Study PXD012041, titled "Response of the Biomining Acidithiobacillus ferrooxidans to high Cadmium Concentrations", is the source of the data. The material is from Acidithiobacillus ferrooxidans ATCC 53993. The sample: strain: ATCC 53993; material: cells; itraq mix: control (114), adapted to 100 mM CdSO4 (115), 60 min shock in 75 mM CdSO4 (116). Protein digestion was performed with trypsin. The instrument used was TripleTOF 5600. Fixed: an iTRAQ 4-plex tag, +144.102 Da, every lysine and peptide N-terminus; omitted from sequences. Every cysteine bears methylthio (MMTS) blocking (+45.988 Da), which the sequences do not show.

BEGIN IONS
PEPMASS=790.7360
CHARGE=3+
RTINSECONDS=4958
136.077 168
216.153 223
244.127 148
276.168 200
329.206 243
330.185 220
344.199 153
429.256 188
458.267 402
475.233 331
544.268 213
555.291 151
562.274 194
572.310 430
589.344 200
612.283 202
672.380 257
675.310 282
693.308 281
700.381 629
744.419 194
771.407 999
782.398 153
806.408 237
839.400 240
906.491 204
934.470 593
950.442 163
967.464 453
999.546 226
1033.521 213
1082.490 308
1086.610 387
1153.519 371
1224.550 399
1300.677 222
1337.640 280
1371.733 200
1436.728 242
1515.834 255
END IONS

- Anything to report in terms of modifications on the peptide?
  No.

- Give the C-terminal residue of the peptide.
  The residue is arginine (R).

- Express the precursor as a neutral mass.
  The expression (m/z − 1.00728) × 3 evaluates to 2369.186 Da.

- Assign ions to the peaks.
  * 475.233 = y4
* 612.283 = y5 +H
* 782.398 = y7 +GL
* 839.400 = y8 +G
* 967.464 = y9 +Q
* 1082.490 = y10 +D
* 1153.519 = y11 +A
* 1224.550 = y12 +A
* 1337.640 = y13 +L
* 1436.728 = y14 +V
* 458.267 = b3 +AIE
* 572.310 = b4 +N
* 700.381 = b5 +Q
* 771.407 = b6 +A
* 934.470 = b7 +Y
* 1033.521 = b8 +V
* 950.442 = y9-NH3
* 555.291 = b4-NH3
* 672.380 = a5
* 136.077 = Imm-Y

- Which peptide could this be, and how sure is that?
  AIENQAYVLAADQGGLHENGR - 99%

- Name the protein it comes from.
  Carbon-nitrogen hydrolase family protein (DN052_05530, A0A2W1K6Y1), residues 196 to 216.